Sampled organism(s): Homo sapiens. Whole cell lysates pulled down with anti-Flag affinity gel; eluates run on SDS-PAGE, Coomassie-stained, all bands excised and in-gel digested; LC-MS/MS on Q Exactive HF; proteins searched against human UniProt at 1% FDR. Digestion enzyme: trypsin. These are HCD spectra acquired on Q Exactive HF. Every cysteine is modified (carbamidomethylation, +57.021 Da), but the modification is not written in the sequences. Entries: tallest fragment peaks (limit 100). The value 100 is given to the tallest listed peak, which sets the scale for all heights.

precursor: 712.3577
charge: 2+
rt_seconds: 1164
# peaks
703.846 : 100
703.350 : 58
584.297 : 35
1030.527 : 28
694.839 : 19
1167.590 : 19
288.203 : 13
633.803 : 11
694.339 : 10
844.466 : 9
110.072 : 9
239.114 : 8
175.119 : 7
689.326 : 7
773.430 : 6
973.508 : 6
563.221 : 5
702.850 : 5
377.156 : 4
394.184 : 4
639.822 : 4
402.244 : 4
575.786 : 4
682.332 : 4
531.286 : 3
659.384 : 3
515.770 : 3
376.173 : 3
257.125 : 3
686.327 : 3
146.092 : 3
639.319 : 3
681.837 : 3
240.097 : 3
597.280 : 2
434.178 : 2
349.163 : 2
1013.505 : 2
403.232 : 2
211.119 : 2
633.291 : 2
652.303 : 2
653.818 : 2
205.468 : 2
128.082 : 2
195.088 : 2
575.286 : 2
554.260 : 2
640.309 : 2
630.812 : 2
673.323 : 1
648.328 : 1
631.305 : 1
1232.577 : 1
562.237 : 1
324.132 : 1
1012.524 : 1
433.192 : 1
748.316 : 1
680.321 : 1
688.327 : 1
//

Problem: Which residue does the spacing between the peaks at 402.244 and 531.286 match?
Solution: A residue mass of 129.043, that of glutamate (E), matches the observed gap of 129.042.

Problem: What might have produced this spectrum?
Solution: QQHGEANKENIR (almost certain, 99%)

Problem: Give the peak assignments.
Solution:
m/z 110.072: Imm-H
m/z 175.119: y1
m/z 195.088: HG internal
m/z 239.114: b2-H2O
m/z 240.097: b2-NH3
m/z 257.125: b2
m/z 288.203: y2
m/z 324.132: HGE internal
m/z 376.173: b3-H2O
m/z 377.156: b3-NH3
m/z 394.184: b3
m/z 402.244: y3
m/z 433.192: b4-H2O
m/z 434.178: b4-NH3
m/z 515.770: y9++
m/z 531.286: y4
m/z 562.237: b5-H2O
m/z 563.221: b5-NH3
m/z 575.286: y10-H2O++
m/z 575.786: y10-NH3++
m/z 584.297: y10++
m/z 639.319: y11-H2O++
m/z 639.822: y11-H2O++ isotope
m/z 648.328: y11++
m/z 659.384: y5
m/z 703.350: p-H2O++
m/z 703.846: p-NH3++
m/z 773.430: y6
m/z 844.466: y7
m/z 973.508: y8
m/z 1012.524: y9-H2O
m/z 1013.505: y9-NH3
m/z 1030.527: y9
m/z 1167.590: y10
m/z 1232.577: b11-NH3

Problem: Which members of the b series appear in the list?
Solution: b2 and b3.

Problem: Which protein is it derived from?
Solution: Pre-mRNA-splicing factor SPF27 (BCAS2, O75934), residues 211 to 222.

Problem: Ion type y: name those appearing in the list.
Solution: y1, y2, y3, y4, y5, y6, y7, y8, y9, y10 and y11.

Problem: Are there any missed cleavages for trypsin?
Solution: The missed-cleavage count is 1, with no cut after K8.